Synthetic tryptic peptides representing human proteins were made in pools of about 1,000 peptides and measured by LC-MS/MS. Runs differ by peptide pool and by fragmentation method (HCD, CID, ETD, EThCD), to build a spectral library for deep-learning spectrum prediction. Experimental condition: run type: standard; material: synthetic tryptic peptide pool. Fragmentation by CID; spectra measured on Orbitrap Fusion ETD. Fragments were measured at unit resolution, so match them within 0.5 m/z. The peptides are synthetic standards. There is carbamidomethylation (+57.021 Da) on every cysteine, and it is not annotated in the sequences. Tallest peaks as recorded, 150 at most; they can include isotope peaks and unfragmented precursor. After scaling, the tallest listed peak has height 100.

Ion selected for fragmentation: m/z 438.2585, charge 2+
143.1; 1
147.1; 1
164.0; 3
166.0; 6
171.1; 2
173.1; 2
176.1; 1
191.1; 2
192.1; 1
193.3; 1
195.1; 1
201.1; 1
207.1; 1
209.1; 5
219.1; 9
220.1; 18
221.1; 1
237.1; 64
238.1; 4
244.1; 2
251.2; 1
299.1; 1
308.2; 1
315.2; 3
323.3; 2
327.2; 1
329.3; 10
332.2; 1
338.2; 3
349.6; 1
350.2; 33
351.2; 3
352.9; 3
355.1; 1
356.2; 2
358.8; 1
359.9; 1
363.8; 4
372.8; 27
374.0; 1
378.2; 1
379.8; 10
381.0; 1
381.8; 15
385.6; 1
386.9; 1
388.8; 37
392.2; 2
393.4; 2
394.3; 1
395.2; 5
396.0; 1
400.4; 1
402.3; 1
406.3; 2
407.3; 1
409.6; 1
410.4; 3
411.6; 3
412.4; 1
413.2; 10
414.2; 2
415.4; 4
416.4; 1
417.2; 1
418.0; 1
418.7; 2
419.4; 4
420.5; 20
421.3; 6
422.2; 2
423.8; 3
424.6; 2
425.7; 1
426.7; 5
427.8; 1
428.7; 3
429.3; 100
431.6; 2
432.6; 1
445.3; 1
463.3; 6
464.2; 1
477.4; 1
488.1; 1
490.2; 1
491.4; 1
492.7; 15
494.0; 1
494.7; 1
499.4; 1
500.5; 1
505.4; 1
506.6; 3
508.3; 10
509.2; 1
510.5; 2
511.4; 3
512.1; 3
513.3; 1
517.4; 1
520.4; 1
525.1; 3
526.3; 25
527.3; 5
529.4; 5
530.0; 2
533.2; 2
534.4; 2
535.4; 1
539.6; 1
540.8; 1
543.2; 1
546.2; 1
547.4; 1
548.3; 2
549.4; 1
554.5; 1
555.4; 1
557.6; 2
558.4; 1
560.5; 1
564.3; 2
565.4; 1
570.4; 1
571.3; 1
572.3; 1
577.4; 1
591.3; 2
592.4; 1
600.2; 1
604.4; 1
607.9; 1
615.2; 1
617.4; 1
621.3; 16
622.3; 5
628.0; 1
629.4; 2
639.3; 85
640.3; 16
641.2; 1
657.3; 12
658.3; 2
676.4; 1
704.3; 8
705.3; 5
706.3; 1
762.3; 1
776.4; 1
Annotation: 209.1 -> a2; 219.1 -> y2 or b2-18; 220.1 -> b2-17; 237.1 -> b2; 329.3 -> b6(2+); 338.2 -> y3-18; 350.2 -> b3; 351.2 -> b3+i; 356.2 -> y3; 372.8 -> b7(2+); 379.8 -> y7-18(2+); 388.8 -> y7(2+); 395.2 -> y4-18; 396.0 -> y4-18+i; 413.2 -> y4; 414.2 -> y4+i; 429.3 -> precursor-18(2+); 463.3 -> b4; 464.2 -> b4+i; 508.3 -> y5-18; 509.2 -> y5-18+i; 526.3 -> y5; 527.3 -> y5+i; 621.3 -> y6-18; 622.3 -> y6-18+i; 639.3 -> y6; 640.3 -> y6+i; 657.3 -> b6; 658.3 -> b6+i
Shortlist:
* VHLIGHSL (prob. 0.99)
Mods: none | Calculated mass: 874.5025 Da | Mass error: -0.0 ppm | Explained intensity: 68% | Cleavages seen: 7 of 7 | Order taken from the database: none